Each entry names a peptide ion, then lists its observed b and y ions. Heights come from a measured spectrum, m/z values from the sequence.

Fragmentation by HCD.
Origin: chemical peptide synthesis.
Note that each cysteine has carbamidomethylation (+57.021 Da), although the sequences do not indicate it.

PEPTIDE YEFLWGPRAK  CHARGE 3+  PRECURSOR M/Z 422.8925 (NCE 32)
'147.1128','5' "y1"
'218.1499','2' "y2"
'236.1555','2' "y4(2+)"
'264.6663','4' "y5(2+)"
'293.1132','25' "b2"
'357.7059','19' "y6(2+)"
'374.2510','1' "y3"
'414.2480','8' "y7(2+)"
'440.1816','4' "b3"
'471.3038','22' "y4"
'487.7822','6' "y8(2+)"
'525.2638','1' "b8(2+)"
'528.3253','100' "y5"
'552.3035','2' "y9(2+)"
'714.4045','98' "y6"
'827.4886','17' "y7"
'974.5571','1' "y8"

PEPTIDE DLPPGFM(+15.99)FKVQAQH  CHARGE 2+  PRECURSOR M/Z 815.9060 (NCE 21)
'156.0768','6' "y1"
'229.1183','1' "b2"
'326.1711','2' "b3"
'355.1725','1' "y3"
'483.2310','1' "y4"
'582.2994','1' "y5"
'653.3240','1' "y11(2+)"
'701.8505','100' "y12(2+)"
'738.3712','1' "b13(2+)"
'758.3925','11' "y13(2+)"
'774.3491','1' "b7"
'1148.5809','1' "b10"
'1305.6409','3' "y11"
'1475.7351','1' "b13"

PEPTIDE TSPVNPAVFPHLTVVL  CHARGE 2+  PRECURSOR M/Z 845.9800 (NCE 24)
'132.1019','1' "y1"
'189.0870','4' "b2"
'231.1703','8' "y2"
'286.1397','4' "b3"
'330.2387','1' "y3"
'385.2082','15' "b4"
'431.2864','2' "y4"
'499.2511','29' "b5"
'544.3705','1' "y5"
'596.3038','3' "b6"
'596.8581','4' "y11(2+)"
'630.8404','1' "b12(2+)"
'653.8795','8' "y12(2+)"
'667.3409','4' "b7"
'681.3643','3' "b13(2+)"
'681.4294','3' "y6"
'730.8984','13' "b14(2+)"
'751.9401','100' "y14(2+)"
'766.4094','18' "b8"
'778.4822','18' "y7"
'780.4327','15' "b15(2+)"
'795.4561','5' "y15(2+)"
'913.4778','4' "b9"
'925.5505','30' "y8"
'1024.6190','5' "y9"
'1095.6561','4' "y10"
'1192.7089','61' "y11"
'1260.6736','1' "b12"
'1306.7518','18' "y12"
'1361.7212','1' "b13"
'1405.8202','2' "y13"
'1460.7897','2' "b14"
'1502.8729','3' "y14"

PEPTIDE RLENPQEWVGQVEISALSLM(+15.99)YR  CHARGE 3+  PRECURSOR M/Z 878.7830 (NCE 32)
'175.1190','17' "y1"
'243.1125','7' "y3(2+)"
'338.1823','14' "y2"
'369.6983','10' "b6(2+)"
'399.2350','14' "b3"
'434.2196','19' "b7(2+)"
'485.2177','20' "y3"
'513.2780','55' "b4"
'527.2593','46' "b8(2+)"
'576.7935','39' "b9(2+)"
'598.3018','30' "y4"
'605.3042','15' "b10(2+)"
'669.3335','15' "b11(2+)"
'685.3338','58' "y5"
'718.8677','32' "b12(2+)"
'738.3893','25' "b6"
'783.3890','16' "b13(2+)"
'798.4178','53' "y6"
'867.4319','100' "b7"
'869.4550','41' "y7"
'956.4870','93' "y8"
'1053.5112','78' "b8"
'1069.5710','33' "y9"
'1152.5796','66' "b9"
'1198.6136','40' "y10"
'1209.6011','24' "b10"
'1297.6820','15' "y11"
'1337.6597','33' "b11"
'1436.7281','14' "b12"
'1482.7621','14' "y13"
'1565.7706','19' "b13"

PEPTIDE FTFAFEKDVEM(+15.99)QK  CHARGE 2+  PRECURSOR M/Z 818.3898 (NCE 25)
'147.1128','8' "y1"
'249.1234','26' "b2"
'396.1918','23' "b3"
'422.2068','26' "y3"
'467.2289','31' "b4"
'585.2790','20' "y9(2+)"
'620.7975','26' "y10(2+)"
'650.3178','23' "y5"
'694.3317','100' "y11(2+)"
'744.8556','41' "y12(2+)"
'765.3447','24' "y6"
'893.4397','46' "y7"
'986.4618','30' "b8"
'1022.4823','45' "y8"
'1169.5507','54' "y9"
'1214.5729','14' "b10"
'1387.6562','21' "y11"

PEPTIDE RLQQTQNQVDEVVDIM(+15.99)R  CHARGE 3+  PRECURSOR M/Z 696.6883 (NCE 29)
'175.1190','26' "y1"
'314.1823','8' "b5(2+)"
'322.1544','7' "y2"
'398.2510','37' "b3"
'435.2330','40' "b7(2+)"
'435.2384','40' "y3"
'499.2623','100' "b8(2+)"
'526.3096','54' "b4"
'548.7965','14' "b9(2+)"
'550.2654','60' "y4"
'606.3100','10' "b10(2+)"
'627.3573','42' "b5"
'649.3338','88' "y5"
'748.4022','39' "y6"
'755.4158','82' "b6"
'869.4588','39' "b7"
'877.4448','25' "y7"
'992.4717','98' "y8"
'997.5174','67' "b8"
'1091.5402','37' "y9"
'1096.5858','28' "b9"
'1340.6553','11' "b11"